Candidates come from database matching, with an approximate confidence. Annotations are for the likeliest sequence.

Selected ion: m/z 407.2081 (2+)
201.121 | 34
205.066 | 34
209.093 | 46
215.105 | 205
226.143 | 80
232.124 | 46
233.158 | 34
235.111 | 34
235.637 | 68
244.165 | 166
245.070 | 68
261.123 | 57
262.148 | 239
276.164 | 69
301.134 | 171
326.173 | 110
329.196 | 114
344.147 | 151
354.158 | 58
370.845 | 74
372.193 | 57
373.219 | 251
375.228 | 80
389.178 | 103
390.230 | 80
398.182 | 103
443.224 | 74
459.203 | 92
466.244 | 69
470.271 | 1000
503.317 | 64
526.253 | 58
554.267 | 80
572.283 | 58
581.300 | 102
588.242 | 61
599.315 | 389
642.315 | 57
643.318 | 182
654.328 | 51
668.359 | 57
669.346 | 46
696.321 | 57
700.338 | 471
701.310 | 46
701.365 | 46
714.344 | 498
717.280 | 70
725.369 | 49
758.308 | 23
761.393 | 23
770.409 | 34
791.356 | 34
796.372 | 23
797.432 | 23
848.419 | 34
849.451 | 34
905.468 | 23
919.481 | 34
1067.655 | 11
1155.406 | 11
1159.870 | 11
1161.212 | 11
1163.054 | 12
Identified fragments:
| m/z | ion |
|---|---|
| 215.105 | b2 |
| 235.637 | y4^2 |
| 276.164 | y2 |
| 344.147 | b3 |
| 373.219 | y3 |
| 470.271 | y4 |
| 581.300 | y5-H2O |
| 599.315 | y5 |
| 696.321 | y6-H2O |
| 714.344 | y6 |
Peptide call: VDEPPTR (confidence 0.99)
Monoisotopic mass: 812.4028 Da
Share of listed intensity explained: 43%
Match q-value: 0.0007

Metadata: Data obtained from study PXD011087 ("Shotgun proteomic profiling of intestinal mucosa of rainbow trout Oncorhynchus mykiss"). Sample organism: Oncorhynchus mykiss. Posterior intestinal mucosa scraped, pooled from 3 fish, lysed in urea/thiourea/CHAPS buffer, FASP digestion with trypsin/Lys-C, iRT peptides spiked; microflow C18 LC on TripleTOF 5600+, information-dependent acquisition (Top-40) for library, SWATH for quantification. The sample: material: posterior intestinal mucosa; treatment: Yersinia ruckeri biotype 2 (A7959-11) bath exposure; time: 3 days post exposure; extract: FASP tryptic digest. Protease for the digest: trypsin. Data were collected on TripleTOF 5600.